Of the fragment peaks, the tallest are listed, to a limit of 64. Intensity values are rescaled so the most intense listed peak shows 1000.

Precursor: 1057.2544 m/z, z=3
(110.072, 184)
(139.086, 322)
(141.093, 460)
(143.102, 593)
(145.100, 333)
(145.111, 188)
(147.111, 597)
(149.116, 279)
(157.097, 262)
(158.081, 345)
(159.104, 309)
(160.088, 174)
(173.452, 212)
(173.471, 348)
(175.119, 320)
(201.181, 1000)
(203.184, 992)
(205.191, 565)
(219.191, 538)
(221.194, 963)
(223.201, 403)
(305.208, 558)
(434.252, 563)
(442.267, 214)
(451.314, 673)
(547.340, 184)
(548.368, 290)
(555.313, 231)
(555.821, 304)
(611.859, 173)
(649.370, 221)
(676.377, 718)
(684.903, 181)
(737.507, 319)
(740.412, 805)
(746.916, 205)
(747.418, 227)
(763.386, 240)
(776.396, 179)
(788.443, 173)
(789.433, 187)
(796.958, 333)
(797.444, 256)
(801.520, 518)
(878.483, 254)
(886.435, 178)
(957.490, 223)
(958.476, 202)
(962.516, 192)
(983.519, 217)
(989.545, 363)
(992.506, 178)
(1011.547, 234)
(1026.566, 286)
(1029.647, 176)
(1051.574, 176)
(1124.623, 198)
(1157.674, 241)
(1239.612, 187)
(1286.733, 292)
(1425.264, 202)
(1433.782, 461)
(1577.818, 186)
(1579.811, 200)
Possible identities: {"[iTRAQ8plex]-K[iTRAQ8plex]NEELEQLYQEQEVPRPK[iTRAQ8plex]": "99%"}
Modified residues: an iTRAQ 8-plex tag on the N-terminus, an iTRAQ 8-plex tag on K1 and an iTRAQ 8-plex tag on K18 | Chemical formula: C119[13C]21H229N36[15N]3O43 | Monoisotopic mass: 3168.7547 Da | Intensity explained: 29% | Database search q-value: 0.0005 | Measured neutral mass: 3168.741 Da
Explained peaks: 305.21 = intact tag | 451.31 = y1 | 548.37 = y2 | 555.31 = b4 2+ | 611.86 = b5 2+ | 676.38 = b6 2+ | 737.51 = b1 | 740.41 = b7 2+ | 788.44 = b8-NH3 2+ | 789.43 = y10 2+ | 796.96 = b8 2+ | 801.52 = y4 | 878.48 = b9 2+ | 1029.65 = y6 | 1051.57 = parent-NH3 3+ | 1157.67 = y7 | 1286.73 = y8 | 1577.82 = y10

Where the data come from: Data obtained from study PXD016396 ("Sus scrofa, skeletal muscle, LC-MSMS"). Source species: Sus scrofa domesticus. The sample: run type: fraction series; strain: Duroc x Landrace x Large White crossbred; material: longissimus dorsi skeletal muscle; multiplexed diets: control (1.31% lysine), lysine deficiency (0.83% lysine), lysine rescue, pooled reference; fraction: 10. The protease here was trypsin. Which instrument and fragmentation? Orbitrap Fusion and HCD.